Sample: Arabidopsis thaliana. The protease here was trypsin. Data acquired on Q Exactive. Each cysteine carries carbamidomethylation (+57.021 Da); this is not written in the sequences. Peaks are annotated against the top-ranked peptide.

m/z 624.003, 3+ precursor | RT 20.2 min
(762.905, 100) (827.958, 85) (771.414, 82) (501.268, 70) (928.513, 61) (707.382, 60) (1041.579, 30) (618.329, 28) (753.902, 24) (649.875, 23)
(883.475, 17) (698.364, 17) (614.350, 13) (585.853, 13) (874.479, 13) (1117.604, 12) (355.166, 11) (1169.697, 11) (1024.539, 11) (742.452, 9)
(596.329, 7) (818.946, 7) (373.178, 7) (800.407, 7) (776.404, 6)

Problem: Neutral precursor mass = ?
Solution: 1868.987 Da, i.e. (m/z − 1.00728) × 3.

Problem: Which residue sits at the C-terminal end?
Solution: Lysine, written K.

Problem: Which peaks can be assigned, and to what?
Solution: 501.268: y5, 614.350: y6, 742.452: y7, 928.513: y9, 1041.579: y10, 1169.697: y11, 649.875: y12^2+, 707.382: y13^2+, 771.414: y14^2+, 827.958: y15^2+, 596.329: y6-H2O, 698.364: y13-H2O^2+, 762.905: y14-NH3^2+, 818.946: y15-H2O^2+, 618.329: prec-NH3^3+

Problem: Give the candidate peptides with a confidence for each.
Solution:
  NTIQDEKIGEKLPAADK, 0.99

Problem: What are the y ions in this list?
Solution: y5, y6, y7, y9, y10, y11, y12, y13, y14 and y15.

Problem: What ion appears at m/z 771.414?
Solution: The signal at m/z 771.414 is annotated y14^2+: the last 14 residues (QDEKIGEKLPAADK), charge 2+.